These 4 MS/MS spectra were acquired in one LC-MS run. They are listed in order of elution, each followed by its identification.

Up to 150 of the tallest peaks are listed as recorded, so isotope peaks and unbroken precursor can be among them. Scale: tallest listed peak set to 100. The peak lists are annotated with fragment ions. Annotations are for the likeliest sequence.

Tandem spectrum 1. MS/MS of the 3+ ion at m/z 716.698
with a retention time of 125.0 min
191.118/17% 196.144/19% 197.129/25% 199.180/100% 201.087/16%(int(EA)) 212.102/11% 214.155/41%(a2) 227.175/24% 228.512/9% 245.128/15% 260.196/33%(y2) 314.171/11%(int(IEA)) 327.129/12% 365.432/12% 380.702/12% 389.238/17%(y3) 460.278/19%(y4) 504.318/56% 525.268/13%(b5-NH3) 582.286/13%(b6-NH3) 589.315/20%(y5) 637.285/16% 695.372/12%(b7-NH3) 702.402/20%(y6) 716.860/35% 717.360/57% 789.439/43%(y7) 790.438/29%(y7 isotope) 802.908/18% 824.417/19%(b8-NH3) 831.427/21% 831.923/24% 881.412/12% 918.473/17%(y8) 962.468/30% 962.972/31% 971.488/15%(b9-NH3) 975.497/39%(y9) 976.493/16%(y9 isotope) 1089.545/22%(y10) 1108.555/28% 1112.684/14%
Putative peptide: QIGKDGIEFANGESIEAELK
Probability: 90%
PTMs: none; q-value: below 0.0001; Organism: Chlorobaculum tepidum

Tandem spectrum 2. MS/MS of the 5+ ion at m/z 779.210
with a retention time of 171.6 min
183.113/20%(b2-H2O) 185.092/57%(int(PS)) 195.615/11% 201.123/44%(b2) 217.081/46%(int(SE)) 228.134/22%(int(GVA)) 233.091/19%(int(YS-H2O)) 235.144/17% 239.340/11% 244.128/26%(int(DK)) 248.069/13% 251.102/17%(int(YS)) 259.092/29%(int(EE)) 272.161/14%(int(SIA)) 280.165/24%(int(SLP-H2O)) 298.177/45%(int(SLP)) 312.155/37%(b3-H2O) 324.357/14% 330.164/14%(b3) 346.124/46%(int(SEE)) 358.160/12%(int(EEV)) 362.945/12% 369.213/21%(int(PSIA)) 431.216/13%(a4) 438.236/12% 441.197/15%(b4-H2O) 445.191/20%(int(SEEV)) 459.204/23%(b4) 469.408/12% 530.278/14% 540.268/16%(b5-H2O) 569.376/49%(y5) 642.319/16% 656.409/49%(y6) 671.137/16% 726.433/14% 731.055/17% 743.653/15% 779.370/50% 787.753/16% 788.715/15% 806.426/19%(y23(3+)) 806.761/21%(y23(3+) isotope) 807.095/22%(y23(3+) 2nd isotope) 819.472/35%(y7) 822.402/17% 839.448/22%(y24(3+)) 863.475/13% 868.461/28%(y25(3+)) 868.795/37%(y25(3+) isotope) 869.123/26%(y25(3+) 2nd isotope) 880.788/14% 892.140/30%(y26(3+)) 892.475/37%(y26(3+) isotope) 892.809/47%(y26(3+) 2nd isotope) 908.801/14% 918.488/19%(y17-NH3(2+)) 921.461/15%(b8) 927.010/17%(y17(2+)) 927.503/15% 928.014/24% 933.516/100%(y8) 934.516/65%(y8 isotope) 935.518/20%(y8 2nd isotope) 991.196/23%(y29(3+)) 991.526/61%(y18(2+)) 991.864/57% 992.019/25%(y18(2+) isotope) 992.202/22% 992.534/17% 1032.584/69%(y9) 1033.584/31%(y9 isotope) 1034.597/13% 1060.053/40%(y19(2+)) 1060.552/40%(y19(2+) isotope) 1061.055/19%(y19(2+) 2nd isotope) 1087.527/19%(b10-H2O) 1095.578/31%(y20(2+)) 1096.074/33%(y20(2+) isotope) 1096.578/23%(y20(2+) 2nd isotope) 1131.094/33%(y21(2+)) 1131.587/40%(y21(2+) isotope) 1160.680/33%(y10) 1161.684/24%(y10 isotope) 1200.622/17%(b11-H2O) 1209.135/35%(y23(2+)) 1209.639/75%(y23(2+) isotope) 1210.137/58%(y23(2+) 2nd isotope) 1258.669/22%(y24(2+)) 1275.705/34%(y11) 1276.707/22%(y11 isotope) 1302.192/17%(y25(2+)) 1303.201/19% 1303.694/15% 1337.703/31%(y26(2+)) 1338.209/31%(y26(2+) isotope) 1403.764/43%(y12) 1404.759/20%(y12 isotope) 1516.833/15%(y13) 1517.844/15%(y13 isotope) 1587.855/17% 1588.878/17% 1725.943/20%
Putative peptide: LSEEVYSLPSIASVGVAAHEAGHALQDKVNYSPLAIR
Probability: 99%
PTMs: none; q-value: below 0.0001; Organism: Chlorobaculum tepidum

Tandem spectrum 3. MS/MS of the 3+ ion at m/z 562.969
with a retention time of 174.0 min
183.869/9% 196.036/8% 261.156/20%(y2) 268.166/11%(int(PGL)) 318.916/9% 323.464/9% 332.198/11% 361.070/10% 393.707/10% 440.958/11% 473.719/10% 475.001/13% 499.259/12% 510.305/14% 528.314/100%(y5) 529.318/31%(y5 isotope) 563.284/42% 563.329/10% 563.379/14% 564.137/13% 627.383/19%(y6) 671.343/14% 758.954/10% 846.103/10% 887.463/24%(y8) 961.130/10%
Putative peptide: MGSIQGLIEMVPGLNK
Probability: 90%
PTMs: none; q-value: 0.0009; Organism: Chlorobaculum tepidum

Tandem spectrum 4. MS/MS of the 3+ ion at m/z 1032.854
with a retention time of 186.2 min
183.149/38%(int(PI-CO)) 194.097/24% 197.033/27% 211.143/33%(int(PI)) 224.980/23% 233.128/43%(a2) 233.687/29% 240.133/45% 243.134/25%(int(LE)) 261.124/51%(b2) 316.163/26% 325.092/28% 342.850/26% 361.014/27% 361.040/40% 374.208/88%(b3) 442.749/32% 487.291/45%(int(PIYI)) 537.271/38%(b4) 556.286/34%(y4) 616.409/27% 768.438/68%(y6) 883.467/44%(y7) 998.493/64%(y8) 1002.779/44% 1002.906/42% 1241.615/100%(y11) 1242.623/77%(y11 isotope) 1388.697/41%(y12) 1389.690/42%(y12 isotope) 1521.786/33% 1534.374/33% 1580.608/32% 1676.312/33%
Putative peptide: YPIYILELEKEETSFGSVDDIVAYFR
Probability: 90%
PTMs: none; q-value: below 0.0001; Organism: Chlorobaculum tepidum

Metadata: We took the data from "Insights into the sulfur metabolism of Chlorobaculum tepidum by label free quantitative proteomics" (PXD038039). Organism of origin: Chlorobaculum tepidum TLS. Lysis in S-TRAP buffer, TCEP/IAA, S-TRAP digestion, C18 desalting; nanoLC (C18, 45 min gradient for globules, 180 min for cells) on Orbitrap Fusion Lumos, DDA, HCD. Sample conditions: material: whole cell lysate; time: 40 hours post incubation. Proteins were proteolysed with trypsin. Precursor fragmentation: HCD.